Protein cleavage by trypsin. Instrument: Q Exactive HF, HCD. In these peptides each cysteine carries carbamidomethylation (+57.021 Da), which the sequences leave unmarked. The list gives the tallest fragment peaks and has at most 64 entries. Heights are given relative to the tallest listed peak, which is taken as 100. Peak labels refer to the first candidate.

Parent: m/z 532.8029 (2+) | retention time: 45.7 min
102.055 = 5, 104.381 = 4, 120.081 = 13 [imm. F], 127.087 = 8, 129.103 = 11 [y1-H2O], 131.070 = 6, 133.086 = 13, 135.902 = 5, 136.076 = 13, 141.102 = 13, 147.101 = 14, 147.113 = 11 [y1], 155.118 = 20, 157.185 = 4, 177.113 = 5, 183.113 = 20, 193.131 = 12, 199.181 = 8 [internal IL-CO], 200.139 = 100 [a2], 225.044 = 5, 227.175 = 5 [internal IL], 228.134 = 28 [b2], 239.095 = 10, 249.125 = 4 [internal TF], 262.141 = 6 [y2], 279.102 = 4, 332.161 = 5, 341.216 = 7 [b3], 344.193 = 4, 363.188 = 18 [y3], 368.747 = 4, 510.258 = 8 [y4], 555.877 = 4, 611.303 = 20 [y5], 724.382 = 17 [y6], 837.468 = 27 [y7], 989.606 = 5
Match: NILLTFTDK
Assignment confidence: confident, 99%
Formula: C49H81N11O15 | Mass error: -0.1 ppm